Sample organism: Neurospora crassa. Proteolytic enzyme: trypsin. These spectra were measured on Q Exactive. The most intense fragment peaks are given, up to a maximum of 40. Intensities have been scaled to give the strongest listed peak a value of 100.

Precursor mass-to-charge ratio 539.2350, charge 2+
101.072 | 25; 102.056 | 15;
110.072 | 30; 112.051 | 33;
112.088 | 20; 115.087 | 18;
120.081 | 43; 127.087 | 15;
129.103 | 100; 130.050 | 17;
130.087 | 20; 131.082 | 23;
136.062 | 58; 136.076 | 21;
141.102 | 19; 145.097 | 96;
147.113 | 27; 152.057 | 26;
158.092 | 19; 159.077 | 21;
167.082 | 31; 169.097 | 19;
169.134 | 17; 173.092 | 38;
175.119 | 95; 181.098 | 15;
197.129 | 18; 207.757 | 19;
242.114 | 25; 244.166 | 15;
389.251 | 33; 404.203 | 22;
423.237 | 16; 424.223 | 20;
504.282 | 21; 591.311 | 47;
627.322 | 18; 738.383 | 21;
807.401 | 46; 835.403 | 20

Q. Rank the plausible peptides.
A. TAS(+79.97)FSDTIR
Confidence in the match: 0.99

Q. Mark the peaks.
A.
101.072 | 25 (n/a); 102.056 | 15 (n/a);
110.072 | 30 (n/a); 112.051 | 33 (n/a);
112.088 | 20 (imm R-NH3); 115.087 | 18 (n/a);
120.081 | 43 (imm F); 127.087 | 15 (n/a);
129.103 | 100 (n/a); 130.050 | 17 (n/a);
130.087 | 20 (n/a); 131.082 | 23 (n/a);
136.062 | 58 (n/a); 136.076 | 21 (n/a);
141.102 | 19 (n/a); 145.097 | 96 (a2+);
147.113 | 27 (n/a); 152.057 | 26 (n/a);
158.092 | 19 (y1-NH3+); 159.077 | 21 (n/a);
167.082 | 31 (n/a); 169.097 | 19 (n/a);
169.134 | 17 (n/a); 173.092 | 38 (b2+);
175.119 | 95 (y1+); 181.098 | 15 (n/a);
197.129 | 18 (n/a); 207.757 | 19 (n/a);
242.114 | 25 (b3-H3PO4+); 244.166 | 15 (n/a);
389.251 | 33 (y3+); 404.203 | 22 (y7-H3PO4++);
423.237 | 16 (n/a); 424.223 | 20 (n/a);
504.282 | 21 (y4+); 591.311 | 47 (y5+);
627.322 | 18 (n/a); 738.383 | 21 (y6+);
807.401 | 46 (y7-H3PO4+); 835.403 | 20 (n/a)

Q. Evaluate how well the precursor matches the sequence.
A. Taking 539.2343 as the calculated m/z, the error equals +1.4 ppm.

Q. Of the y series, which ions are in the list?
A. y1, y3, y4, y5 and y6.